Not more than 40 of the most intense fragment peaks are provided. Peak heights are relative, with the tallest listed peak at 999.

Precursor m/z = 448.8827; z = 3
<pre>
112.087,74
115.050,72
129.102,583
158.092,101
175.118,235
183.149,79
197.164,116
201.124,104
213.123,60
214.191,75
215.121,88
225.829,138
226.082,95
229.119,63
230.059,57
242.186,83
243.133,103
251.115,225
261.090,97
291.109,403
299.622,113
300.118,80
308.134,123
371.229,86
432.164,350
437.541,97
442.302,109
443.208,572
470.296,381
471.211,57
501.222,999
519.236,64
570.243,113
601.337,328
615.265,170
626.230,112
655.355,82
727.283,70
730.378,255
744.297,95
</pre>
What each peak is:
175.118 y1
501.222 y4
251.115 y4(2+)
615.265 y5
308.134 y5(2+)
242.186 b2
371.229 b3
470.296 b4
601.337 b5
730.378 b6
158.092 y1-17
299.622 y5-17(2+)
727.283 y6-17
214.191 a2
442.302 a4
443.208 prec-17(3+)
201.124 EV-28 internal
229.119 EV internal
230.059 S[-18.0106]C[+57.0215] internal
243.133 IE internal
261.090 ME internal
112.087 imm. R-17
Candidate: KIEVMENPS[-18.0106]C[+57.0215]R, probability 0.90
Mods: dehydration on S9 and carbamidomethylation on C10 | Molecular formula: C55H93N17O18S2 | Monoisotopic mass: 1343.6326 Da | Precursor mass error: -4.7 ppm | Explained intensity: 62% | Backbone bonds with an ion: 7 of 10 | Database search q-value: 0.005 | Protein match: AT-rich interactive domain-containing protein 2 (ARID2, Q68CP9) | Residues: 1262-1272 | Stretches of unproven order: K1-I2, P8-C10

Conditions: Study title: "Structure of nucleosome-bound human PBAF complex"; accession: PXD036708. The sample was taken from Homo sapiens. Recorded for this sample: strain: Expi293F; material: purified recombinant PBAF complex bound to acetylated nucleosome; treatment: DSS cross-linking with ADP-BeF3. Enzyme used for proteolysis: trypsin. Instrument used: Q Exactive. Fragmentation used: HCD.